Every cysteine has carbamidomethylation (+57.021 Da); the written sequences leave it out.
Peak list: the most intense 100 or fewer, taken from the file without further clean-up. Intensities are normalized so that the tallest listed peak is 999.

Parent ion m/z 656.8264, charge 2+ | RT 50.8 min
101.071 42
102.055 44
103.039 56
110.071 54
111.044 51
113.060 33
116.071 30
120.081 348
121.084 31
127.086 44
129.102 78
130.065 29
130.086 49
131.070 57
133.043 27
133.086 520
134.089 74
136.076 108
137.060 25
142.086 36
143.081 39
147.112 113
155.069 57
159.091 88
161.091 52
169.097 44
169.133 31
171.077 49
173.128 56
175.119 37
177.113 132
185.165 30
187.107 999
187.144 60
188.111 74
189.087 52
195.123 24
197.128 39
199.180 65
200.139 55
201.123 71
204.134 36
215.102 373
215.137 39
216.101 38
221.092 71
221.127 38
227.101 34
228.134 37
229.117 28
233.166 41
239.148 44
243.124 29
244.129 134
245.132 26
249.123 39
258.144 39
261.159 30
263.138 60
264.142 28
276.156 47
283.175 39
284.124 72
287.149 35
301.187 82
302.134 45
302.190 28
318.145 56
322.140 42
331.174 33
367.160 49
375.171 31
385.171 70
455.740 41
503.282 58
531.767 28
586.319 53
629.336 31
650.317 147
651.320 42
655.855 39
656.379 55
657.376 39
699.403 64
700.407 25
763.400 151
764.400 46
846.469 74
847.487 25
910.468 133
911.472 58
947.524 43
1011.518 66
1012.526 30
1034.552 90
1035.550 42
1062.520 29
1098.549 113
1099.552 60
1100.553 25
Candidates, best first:
1. DVSTFIM[Oxidation]NLEK (firm, 99%)
PTMs: oxidation on M7
Chemical formula: C57H93N13O20S
Theoretical neutral mass: 1311.6381 Da
Precursor error: +0.1 ppm
Bonds covered: 8 of 10
Observed mass: 1311.638 Da
Matched peaks: 102.055 -> immonium E; 120.081 -> immonium F; 121.084 -> immonium F iso1; 129.102 -> y1-H2O; 130.086 -> y1-NH3; 147.112 -> y1; 161.091 -> int(ST-CO); 171.077 -> int(ST-H2O); 187.107 -> a2; 188.111 -> a2 iso1; 189.087 -> int(ST); 200.139 -> int(NL-CO); 215.102 -> b2; 221.127 -> int(TF-CO); 228.134 -> int(NL); 233.166 -> int(FI-CO); 249.123 -> int(TF); 258.144 -> y2-H2O; 261.159 -> int(FI); 276.156 -> y2; 284.124 -> b3-H2O; 302.134 -> b3; 375.171 -> int(IM[Oxidation]N); 385.171 -> b4-H2O; 455.740 -> y7^2; 503.282 -> y4; 586.319 -> y5-CH4SO; 650.317 -> y5; 651.320 -> y5 iso1; 699.403 -> y6-CH4SO; 700.407 -> y6-CH4SO iso1; 763.400 -> y6; 764.400 -> y6 iso1; 846.469 -> y7-CH4SO; 910.468 -> y7; 911.472 -> y7 iso1; 947.524 -> y8-CH4SO; 1011.518 -> y8; 1012.526 -> y8 iso1; 1034.552 -> y9-CH4SO; 1035.550 -> y9-CH4SO iso1; 1098.549 -> y9; 1099.552 -> y9 iso1; 1100.553 -> y9 iso2

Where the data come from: Sample organism: Arabidopsis thaliana. Sample conditions: material: anthers; time: flower stage 12-15; genotype: QQS overexpression (35S:QQS-Flag); extract: anti-FLAG immunoprecipitation. The protease here was trypsin. Acquired on LTQ with HCD.